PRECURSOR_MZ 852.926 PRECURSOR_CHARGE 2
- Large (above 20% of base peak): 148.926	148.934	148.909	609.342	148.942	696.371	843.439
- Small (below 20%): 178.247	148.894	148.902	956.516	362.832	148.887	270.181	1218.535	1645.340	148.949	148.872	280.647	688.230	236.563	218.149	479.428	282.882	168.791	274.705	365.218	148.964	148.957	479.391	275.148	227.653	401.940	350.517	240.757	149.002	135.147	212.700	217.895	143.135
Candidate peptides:
  LGVATC[Carbamidomethyl]M[Oxidation]IFSPFFAK, 99%
Modifications: carbamidomethylation on C6 and oxidation on M7 | Neutral mass: 1703.837 Da
Peak assignments: 609.342 [y5], 696.371 [y6], 843.439 [y7], 956.516 [y8], 270.181 [b3], 218.149 [y2], 365.218 [y3]

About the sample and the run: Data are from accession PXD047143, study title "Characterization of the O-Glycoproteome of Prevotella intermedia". Taxon: Prevotella intermedia ATCC 25611 = DSM 20706. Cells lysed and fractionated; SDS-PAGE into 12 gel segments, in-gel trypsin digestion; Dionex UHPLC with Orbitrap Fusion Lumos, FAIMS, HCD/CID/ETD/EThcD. Sample conditions: strain: ATCC 25611. Cleaved with trypsin. Analysis was carried out on Orbitrap Fusion Lumos.